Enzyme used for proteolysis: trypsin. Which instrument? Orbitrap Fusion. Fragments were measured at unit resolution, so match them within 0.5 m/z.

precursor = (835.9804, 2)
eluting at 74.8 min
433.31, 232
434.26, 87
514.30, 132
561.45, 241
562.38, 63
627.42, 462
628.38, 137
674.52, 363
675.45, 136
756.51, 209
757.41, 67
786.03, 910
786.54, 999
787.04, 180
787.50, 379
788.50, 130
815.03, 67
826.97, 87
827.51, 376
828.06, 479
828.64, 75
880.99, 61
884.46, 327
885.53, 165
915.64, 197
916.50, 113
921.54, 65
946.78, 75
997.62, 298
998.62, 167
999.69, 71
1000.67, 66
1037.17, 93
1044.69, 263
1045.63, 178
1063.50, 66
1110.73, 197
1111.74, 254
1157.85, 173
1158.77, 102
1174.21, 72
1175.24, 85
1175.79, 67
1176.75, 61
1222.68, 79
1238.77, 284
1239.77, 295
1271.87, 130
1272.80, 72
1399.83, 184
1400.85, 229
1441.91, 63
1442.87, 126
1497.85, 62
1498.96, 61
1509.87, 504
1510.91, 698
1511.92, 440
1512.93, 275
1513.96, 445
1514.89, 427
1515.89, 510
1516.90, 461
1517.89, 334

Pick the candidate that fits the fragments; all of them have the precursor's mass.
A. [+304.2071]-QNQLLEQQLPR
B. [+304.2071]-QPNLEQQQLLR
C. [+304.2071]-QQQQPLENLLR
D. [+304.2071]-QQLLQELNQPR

D, sequence [+304.2071]-QQLLQELNQPR. Matches among the b and y ions: 7 for A, 4 for B, 5 for C and 16 for D.

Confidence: 0.99
Peak identities: y4 at 514.30, y5 +L at 627.42, y6 +E at 756.51, y7 +Q at 884.46, y8 +L at 997.62, y9 +L at 1110.73, y10 +Q at 1238.77, b1 +[+304.2071]-Q at 433.31, b2 +Q at 561.45, b3 +L at 674.52, b5 +LQ at 915.64, b6 +E at 1044.69, b7 +L at 1157.85, b8 +N at 1271.87, b9 +Q at 1399.83, precursor-H2O++ at 826.97, b1 13C at 434.26, b2 13C at 562.38, y5 13C at 628.38, b3 13C at 675.45, y6 13C at 757.41, y7 13C at 885.53, b5 13C at 916.50, y8 13C at 998.62, b6 13C at 1045.63, b7 13C at 1158.77, b8 13C at 1272.80